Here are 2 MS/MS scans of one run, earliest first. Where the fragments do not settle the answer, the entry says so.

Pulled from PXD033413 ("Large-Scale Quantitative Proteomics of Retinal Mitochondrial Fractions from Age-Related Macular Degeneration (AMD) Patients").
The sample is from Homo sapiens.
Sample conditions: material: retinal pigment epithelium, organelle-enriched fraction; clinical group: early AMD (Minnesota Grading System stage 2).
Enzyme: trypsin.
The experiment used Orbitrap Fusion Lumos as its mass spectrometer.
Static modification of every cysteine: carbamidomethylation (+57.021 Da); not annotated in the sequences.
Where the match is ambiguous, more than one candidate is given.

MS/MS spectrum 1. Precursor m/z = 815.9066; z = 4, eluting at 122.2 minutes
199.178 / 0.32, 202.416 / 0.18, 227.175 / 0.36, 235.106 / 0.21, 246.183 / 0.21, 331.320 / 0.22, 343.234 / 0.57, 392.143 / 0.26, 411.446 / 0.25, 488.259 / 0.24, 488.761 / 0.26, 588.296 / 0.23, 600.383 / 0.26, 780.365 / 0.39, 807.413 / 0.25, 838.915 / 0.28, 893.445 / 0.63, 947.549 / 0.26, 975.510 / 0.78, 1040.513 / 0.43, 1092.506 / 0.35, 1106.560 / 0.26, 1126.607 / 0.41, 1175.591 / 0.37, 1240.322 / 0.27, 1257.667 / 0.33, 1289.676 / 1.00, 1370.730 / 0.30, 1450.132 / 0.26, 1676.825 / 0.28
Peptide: GETHQGIGLFPSNFVTADLTAEPEMIKTEK (confidence 60%)
Peak labels:
mz,ion
975.51,y8
893.45,b9
343.23,internal IKT
1040.51,b10
780.37,b8
1175.59,y10
838.92,y15++
1676.83,y15
488.76,y8++ 13C
488.26,y8++
588.30,y10++

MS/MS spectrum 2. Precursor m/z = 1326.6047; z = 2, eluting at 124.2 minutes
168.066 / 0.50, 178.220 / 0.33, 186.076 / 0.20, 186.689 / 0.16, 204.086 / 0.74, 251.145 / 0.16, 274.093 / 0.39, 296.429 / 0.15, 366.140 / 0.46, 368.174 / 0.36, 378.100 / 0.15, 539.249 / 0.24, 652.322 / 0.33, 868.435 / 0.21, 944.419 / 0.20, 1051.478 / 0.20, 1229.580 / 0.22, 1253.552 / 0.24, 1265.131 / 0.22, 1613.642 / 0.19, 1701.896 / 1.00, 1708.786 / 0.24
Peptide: MVHNGIEYGDMQLICEAYHLMK (confidence 90%)
Mass error: -2.1 ppm; Order taken from the database: M1-H3, N4-I6, E7-Y8, G9-I14, C15-M21
Peak labels:
mz,ion
368.17,b3
652.32,b6
1708.79,y14
1253.55,b21++
1051.48,y8
944.42,b8